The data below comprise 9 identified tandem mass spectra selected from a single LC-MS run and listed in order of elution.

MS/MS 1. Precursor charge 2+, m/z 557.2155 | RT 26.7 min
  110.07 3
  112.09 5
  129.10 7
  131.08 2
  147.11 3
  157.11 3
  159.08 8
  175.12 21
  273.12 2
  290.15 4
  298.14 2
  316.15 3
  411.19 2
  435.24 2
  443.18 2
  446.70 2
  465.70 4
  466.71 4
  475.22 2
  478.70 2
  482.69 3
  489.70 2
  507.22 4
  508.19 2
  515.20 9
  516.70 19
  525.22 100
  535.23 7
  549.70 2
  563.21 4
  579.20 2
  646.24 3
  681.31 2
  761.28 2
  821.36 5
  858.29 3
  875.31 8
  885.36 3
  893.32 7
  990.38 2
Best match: RC[Carbamidomethyl]M[Oxidation]DMNDR 90%
Modifications: carbamidomethylation on C2 and oxidation on M3 | Bond coverage: 3 of 7 | Protein match: Formate--tetrahydrofolate ligase (fhs, A0A857DEV4) | Measured neutral mass: 1112.416 Da | Stretches of unproven order: R1-D4, M5-N6
Peak labels:
112.09 → Imm-R-17
157.11 → y1-18
175.12 → y1
273.12 → y2-17
290.15 → y2
515.20 → b4-64
525.22 → prec-64^2+
535.23 → y4
579.20 → b4
646.24 → b5-64
875.31 → b7-64
893.32 → y7-64

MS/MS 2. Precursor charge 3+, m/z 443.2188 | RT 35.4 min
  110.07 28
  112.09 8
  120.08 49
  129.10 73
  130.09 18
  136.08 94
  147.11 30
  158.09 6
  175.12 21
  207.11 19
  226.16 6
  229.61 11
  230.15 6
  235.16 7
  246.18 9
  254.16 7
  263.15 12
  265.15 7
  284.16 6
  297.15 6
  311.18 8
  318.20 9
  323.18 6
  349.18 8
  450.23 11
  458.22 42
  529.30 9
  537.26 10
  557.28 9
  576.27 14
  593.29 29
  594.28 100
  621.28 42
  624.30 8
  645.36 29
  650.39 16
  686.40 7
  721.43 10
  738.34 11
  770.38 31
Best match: RPGM[Oxidation]YIGSTSSR 99%
Modifications: oxidation on M4 | Bond coverage: 9 of 11 | Protein match: DNA gyrase subunit B (gyrB, A0A857DEN0) | Measured neutral mass: 1326.635 Da | Stretches of unproven order: R1-P2
Peak labels:
112.09 → Imm-R-17
136.08 → Imm-Y
158.09 → y1-17
175.12 → y1
229.61 → b4^2+
254.16 → b2
311.18 → b3
349.18 → y3
450.23 → y4
458.22 → b4
537.26 → y5
557.28 → b5-64
576.27 → y6-18
593.29 → a5
594.28 → y6
621.28 → b5

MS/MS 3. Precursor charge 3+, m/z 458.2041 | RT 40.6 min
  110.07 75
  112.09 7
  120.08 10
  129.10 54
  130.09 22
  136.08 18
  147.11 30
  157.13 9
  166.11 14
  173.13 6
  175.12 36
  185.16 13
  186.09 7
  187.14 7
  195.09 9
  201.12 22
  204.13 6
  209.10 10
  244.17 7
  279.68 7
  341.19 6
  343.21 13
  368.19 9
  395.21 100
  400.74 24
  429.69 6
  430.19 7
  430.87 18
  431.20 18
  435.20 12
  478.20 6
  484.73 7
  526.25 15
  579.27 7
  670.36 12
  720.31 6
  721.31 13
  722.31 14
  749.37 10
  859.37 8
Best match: QEM[Oxidation]VMEYDRR 90%
Modifications: oxidation on M3 | Bond coverage: 4 of 9 | Protein match: Aminotransferase (GQ588_09335, A0A857DJZ7) | Measured neutral mass: 1371.590 Da | Stretches of unproven order: Q1-M3, M5-D8
Peak labels:
112.09 → Imm-R-17
136.08 → Imm-Y
166.11 → y2^2+
175.12 → y1
435.20 → y6^2+
484.73 → y7^2+
721.31 → y5-17

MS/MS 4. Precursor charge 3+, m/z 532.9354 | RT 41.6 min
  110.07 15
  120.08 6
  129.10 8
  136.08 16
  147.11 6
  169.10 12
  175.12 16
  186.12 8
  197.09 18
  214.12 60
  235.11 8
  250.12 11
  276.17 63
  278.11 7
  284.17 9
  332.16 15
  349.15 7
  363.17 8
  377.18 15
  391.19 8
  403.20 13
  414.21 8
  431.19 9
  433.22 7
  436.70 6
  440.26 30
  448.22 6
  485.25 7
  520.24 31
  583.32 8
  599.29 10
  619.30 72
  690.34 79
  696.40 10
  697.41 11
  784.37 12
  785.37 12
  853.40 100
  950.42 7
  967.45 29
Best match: TTNRHDFAVDPPAR 90%
Modifications: none | Bond coverage: 4 of 13 | Protein match: Phosphopentomutase (deoB, A0A857DIV3) | Measured neutral mass: 1595.784 Da | Stretches of unproven order: T1-D6, A8-D10, P11-A13
Peak labels:
110.07 → Imm-H
120.08 → Imm-F
175.12 → y1
363.17 → b6^2+
436.70 → b7^2+
440.26 → y4
485.25 → y9-18^2+
Probably mixed in: VNYAVEDTR, 2+, precursor 533.76. Ions: b2 214.12, y2 276.17, b3 377.18, y3 391.19, b4 448.22, y4 520.24, y5 619.30, y6 690.34, y7 853.40, y8 967.45

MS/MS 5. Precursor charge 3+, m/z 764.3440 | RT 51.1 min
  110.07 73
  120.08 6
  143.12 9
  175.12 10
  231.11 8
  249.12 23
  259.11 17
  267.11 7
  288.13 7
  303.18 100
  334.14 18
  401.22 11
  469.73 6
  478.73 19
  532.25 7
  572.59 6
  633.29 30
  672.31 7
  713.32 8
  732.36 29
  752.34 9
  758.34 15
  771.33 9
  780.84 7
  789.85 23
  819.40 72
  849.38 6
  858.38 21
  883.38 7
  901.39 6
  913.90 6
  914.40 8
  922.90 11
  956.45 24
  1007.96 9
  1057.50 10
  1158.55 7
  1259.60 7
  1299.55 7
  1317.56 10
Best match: EFGIEHGMMTTTHSVTNDQR 99%
Modifications: none | Bond coverage: 16 of 19 | Protein match: Glyceraldehyde-3-phosphate dehydrogenase (gap, A0A857DIQ6) | Measured neutral mass: 2290.010 Da | Stretches of unproven order: E1-F2, G7-M8, N17-D18
Peak labels:
110.07 → Imm-H
120.08 → Imm-F
175.12 → y1
249.12 → a2
259.11 → b2-18
267.11 → internal-EH
303.18 → y2
334.14 → b3
469.73 → y8-18^2+
478.73 → y8^2+
532.25 → y4
633.29 → y5
672.31 → y18^3+
713.32 → b6
732.36 → y6
752.34 → b7-18
758.34 → prec-18^3+
771.33 → b14-18^2+
780.84 → y14-18^2+
789.85 → y14^2+
819.40 → y7
849.38 → y15-18^2+
858.38 → y15^2+
883.38 → b8-18
901.39 → b8
913.90 → y16-18^2+
914.40 → y16-17^2+
922.90 → y16^2+
956.45 → y8
1007.96 → y18^2+
1057.50 → y9
1158.55 → y10
1259.60 → y11
1317.56 → b12-18

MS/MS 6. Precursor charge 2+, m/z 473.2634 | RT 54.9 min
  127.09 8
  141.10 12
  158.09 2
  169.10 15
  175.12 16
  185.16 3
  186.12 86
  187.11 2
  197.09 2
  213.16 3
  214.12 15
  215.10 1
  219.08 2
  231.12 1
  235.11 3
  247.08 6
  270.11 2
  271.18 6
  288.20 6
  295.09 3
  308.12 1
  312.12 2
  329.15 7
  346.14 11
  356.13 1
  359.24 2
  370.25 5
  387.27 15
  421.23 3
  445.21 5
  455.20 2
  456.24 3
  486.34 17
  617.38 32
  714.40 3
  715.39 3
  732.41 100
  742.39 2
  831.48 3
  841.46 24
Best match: NVDMVVIR 99%
Modifications: none | Bond coverage: 7 of 7 | Protein match: 3-isopropylmalate dehydrogenase (leuB, A0A857DKW9) | Measured neutral mass: 944.512 Da | Stretches of unproven order: none
Peak labels:
158.09 → y1-17
175.12 → y1
185.16 → internal-VI-28
186.12 → a2
187.11 → internal-VD-28
197.09 → b2-17
213.16 → internal-VI
214.12 → b2
215.10 → internal-VD
219.08 → internal-DM-28
231.12 → internal-MV
247.08 → internal-DM
271.18 → y2-17
288.20 → y2
312.12 → b3-17
329.15 → b3
346.14 → internal-VDM
370.25 → y3-17
387.27 → y3
445.21 → internal-VDMV
486.34 → y4
617.38 → y5
714.40 → y6-18
715.39 → y6-17
732.41 → y6
831.48 → y7

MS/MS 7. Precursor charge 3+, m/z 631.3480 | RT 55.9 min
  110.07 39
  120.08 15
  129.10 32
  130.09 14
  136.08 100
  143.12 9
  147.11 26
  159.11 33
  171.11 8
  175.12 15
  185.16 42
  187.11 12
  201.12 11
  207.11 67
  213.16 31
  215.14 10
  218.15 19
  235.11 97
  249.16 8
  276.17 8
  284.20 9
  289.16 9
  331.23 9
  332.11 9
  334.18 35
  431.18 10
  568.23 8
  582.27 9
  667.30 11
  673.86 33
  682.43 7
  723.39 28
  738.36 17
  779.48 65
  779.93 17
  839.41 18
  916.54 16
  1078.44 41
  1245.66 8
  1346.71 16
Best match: YAVLVTDDVHPHTLLAK 99%
Modifications: none | Bond coverage: 11 of 16 | Protein match: Adenine deaminase (ade, A0A857DGX6) | Measured neutral mass: 1891.022 Da | Stretches of unproven order: Y1-A2, D7-V9, H12-L14
Peak labels:
110.07 → Imm-H
129.10 → y1-18
130.09 → y1-17
136.08 → Imm-Y
143.12 → internal-AV-28
147.11 → y1
171.11 → internal-AV
185.16 → internal-VL-28
201.12 → y2-17
207.11 → a2
213.16 → internal-VL
215.14 → internal-TL
218.15 → y2
235.11 → b2
284.20 → internal-AVL
331.23 → y3
332.11 → internal-TDD
334.18 → b3
431.18 → internal-VTDD
673.86 → y12^2+
682.43 → y6
723.39 → y13^2+
779.48 → y7
779.93 → y14^2+
916.54 → y8
1245.66 → y11
1346.71 → y12

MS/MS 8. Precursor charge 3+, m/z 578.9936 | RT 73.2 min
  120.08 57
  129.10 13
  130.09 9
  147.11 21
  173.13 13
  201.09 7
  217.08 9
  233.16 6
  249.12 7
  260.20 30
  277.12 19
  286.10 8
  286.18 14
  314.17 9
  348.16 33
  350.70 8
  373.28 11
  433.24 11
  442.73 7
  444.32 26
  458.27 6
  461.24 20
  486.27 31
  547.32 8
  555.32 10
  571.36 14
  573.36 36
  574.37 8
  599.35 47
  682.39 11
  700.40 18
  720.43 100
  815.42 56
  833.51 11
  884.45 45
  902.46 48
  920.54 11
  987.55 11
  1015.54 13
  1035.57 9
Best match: IRDTLTDSLFEAILK 99%
Modifications: none | Bond coverage: 11 of 14 | Protein match: TrpR-like protein YerC/YecD (GQ588_11080, A0A857DKL5) | Measured neutral mass: 1733.959 Da | Stretches of unproven order: I1-T4
Peak labels:
120.08 → Imm-F
129.10 → y1-18
130.09 → y1-17
147.11 → y1
201.09 → internal-EA
217.08 → internal-DT
249.12 → internal-FE-28
260.20 → y2
277.12 → internal-FE
314.17 → internal-EAI
348.16 → internal-FEA
350.70 → b6^2+
373.28 → y3
442.73 → b8-18^2+
444.32 → y4
458.27 → a4
461.24 → internal-LFEA
486.27 → b4
571.36 → a5
573.36 → y5
599.35 → b5
682.39 → b6-18
700.40 → b6
720.43 → y6
815.42 → b7
833.51 → y7
884.45 → b8-18
902.46 → b8
920.54 → y8
987.55 → a9
1015.54 → b9
1035.57 → y9

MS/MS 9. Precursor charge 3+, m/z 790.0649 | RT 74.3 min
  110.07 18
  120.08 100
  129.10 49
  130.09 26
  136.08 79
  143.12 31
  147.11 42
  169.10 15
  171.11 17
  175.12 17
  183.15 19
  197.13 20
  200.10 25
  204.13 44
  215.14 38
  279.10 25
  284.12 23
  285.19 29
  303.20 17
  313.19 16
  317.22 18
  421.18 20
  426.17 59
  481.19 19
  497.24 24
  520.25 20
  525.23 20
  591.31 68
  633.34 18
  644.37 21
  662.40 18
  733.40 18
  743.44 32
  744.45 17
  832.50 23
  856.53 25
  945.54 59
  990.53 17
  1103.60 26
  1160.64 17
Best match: STYEIMSPDAIGLDMNTIVLGK 90%
Modifications: none | Bond coverage: 8 of 21 | Protein match: 2-isopropylmalate synthase (leuA, A0A857DJY6) | Measured neutral mass: 2367.173 Da | Stretches of unproven order: S1-E4, I5-I11, D14-M15, N16-V19
Peak labels:
129.10 → y1-18
130.09 → y1-17
136.08 → Imm-Y
147.11 → y1
204.13 → y2
284.12 → internal-PDA
317.22 → y3
481.19 → b4
744.45 → y7
990.53 → y9
1103.60 → y10
1160.64 → y11

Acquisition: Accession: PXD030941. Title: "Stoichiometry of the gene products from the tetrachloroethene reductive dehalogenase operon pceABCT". Sampled organism(s): Dehalobacter restrictus. Sonication lysis, ultracentrifugation into soluble and membrane fractions, RapiGest, reduction/alkylation, Trypsin/LysC digestion, C18 stage tip; nanoLC C18 150 min gradient on Orbitrap Exploris 480, DDA top10 HCD. Protease used: trypsin. MS2 spectra: HCD, acquired on Orbitrap Exploris 480.